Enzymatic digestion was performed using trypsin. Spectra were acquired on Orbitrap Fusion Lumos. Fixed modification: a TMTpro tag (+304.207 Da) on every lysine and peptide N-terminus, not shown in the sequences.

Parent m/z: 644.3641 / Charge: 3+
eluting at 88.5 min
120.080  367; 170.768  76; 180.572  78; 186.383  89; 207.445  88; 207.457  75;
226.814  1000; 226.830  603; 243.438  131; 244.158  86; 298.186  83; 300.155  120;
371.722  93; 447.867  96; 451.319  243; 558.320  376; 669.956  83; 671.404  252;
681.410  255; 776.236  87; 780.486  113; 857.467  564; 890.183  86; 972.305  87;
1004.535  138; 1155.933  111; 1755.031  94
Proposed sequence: D(-18.01)GVIADFFVTEK (prob. 85%)
Molecular formula: C78[13C]14H141N15[15N]4O25; Precursor error: +0.4 ppm; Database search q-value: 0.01
Peaks accounted for:
451.319  y1
681.410  y3
558.320  b3
671.404  b4
857.467  b6
1004.535  b7
300.155  IAD internal
120.080  immonium F